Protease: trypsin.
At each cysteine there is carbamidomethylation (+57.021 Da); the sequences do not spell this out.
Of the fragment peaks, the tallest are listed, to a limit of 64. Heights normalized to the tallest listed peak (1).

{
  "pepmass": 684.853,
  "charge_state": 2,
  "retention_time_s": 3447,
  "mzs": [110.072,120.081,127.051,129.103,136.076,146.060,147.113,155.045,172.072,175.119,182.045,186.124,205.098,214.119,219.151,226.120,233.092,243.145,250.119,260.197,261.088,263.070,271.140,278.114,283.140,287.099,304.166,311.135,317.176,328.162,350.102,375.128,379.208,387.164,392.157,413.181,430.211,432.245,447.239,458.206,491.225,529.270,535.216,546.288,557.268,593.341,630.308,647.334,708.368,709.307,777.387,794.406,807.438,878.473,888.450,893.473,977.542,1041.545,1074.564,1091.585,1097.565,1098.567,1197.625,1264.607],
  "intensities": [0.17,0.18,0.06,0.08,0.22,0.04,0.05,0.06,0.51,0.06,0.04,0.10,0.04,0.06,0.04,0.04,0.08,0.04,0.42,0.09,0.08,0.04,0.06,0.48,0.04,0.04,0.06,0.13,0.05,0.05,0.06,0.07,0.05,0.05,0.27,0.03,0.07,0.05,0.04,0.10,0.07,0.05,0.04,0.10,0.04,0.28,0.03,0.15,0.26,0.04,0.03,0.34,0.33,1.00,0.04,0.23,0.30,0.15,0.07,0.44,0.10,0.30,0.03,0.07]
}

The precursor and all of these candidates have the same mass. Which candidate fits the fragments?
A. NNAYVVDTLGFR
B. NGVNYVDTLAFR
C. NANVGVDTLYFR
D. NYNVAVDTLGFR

It is D, NYNVAVDTLGFR.

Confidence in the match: 0.99
Peak labels: 175.119 [y1 +R], 379.208 [y3 +GF], 593.341 [y5 +TL], 708.368 [y6 +D], 807.438 [y7 +V], 878.473 [y8 +A], 977.542 [y9 +V], 1091.585 [y10 +N], 278.114 [b2 +NY], 392.157 [b3 +N], 491.225 [b4 +V], 1074.564 [y10-NH3], 261.088 [b2-NH3], 375.128 [b3-NH3], 250.119 [a2], 186.124 [internal NV-CO], 205.098 [internal GF], 214.119 [internal NV], 120.081 [immonium F], 136.076 [immonium Y]
Likely interfering peptide: GNVGFVFTNGDLK/2 at m/z 684.35, with 147.113 [y1], 172.072 [b2], 260.197 [y2], 271.140 [b3], 328.162 [b4], 432.245 [y4], 546.288 [y5], 647.334 [y6], 794.406 [y7], 893.473 [y8], 1097.565 [y10]